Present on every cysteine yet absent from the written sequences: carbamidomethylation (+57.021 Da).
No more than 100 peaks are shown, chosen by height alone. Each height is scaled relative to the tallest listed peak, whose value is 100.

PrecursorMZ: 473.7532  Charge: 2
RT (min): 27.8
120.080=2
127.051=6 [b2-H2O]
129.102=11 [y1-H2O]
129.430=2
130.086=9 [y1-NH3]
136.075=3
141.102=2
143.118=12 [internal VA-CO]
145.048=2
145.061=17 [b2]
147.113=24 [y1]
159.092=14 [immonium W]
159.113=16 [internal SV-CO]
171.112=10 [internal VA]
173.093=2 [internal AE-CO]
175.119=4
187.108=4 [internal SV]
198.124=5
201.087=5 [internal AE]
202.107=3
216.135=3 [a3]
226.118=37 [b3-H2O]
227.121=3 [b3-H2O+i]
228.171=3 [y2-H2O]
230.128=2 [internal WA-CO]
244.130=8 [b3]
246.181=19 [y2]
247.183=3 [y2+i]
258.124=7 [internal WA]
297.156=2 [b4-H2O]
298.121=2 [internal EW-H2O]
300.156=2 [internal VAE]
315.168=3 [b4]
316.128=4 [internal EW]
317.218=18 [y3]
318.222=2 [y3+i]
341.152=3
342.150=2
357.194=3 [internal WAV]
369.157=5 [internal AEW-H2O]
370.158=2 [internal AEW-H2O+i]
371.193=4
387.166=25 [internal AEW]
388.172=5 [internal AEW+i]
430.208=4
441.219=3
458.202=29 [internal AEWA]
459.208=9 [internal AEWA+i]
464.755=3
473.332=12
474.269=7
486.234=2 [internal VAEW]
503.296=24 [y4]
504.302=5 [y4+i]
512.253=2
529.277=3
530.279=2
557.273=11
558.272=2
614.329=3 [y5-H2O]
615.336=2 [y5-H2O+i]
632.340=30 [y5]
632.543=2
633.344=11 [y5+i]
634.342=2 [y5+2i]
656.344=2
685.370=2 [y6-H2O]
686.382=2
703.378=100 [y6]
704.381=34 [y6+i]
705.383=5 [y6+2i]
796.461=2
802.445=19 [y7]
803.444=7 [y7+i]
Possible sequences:
  GSVAEWAVK: 99%
Elemental formula: C43H67N11O13 | Calculated monoisotopic mass: 945.4920 Da | Precursor mass error: -0.1 ppm | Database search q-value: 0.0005 | Species: Escherichia coli | Neutral mass: 945.492 Da | Order not shown by the fragments: G1-S2

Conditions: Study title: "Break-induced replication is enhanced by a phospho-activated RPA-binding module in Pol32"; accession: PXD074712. Species listed for the study: Escherichia coli and Saccharomyces cerevisiae. Experimental condition: material: recombinant Trx-Pol32 RBM (aa 248-264) fusion protein expressed in E. coli; treatment: in vitro kinase reaction with TAP-tagged Cka2. Digestion protease: trypsin. Run on Orbitrap Exploris 480, fragmented with HCD.